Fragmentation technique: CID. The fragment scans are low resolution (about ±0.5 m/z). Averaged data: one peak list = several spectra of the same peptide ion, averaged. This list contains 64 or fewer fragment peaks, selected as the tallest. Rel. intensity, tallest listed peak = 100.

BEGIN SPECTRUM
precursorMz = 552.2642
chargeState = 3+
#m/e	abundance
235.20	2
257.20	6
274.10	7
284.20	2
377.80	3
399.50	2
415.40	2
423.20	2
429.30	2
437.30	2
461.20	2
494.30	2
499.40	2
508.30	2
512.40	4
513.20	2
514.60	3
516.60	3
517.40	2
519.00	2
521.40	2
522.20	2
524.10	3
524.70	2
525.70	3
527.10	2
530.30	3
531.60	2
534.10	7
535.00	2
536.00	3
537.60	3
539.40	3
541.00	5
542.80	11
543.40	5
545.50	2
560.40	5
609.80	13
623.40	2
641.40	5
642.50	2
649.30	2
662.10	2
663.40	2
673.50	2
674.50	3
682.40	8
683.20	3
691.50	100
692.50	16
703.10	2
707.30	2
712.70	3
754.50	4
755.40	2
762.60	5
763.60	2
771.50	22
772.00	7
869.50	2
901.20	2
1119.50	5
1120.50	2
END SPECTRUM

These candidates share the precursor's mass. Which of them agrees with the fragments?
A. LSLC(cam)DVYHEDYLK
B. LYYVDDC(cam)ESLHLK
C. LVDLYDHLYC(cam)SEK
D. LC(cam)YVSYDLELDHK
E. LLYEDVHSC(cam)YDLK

Final answer: D, LC(cam)YVSYDLELDHK. The b and y ions that match come to 5 for A, 3 for B, 2 for C, 18 for D and 3 for E.

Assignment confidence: 99%
Ion assignments:
- 691.50: y11^2+
- 771.50: y12^2+
- 609.80: y10^2+
- 274.10: b2
- 560.40: y9^2+
- 1119.50: y9
- 641.40: y5
- 512.40: y4
- 754.50: y6
- 377.80: y6^2+
- 1120.50: y9 13C
- 437.30: b3
- 869.50: y7
- 642.50: y5 13C
- 755.40: y6 13C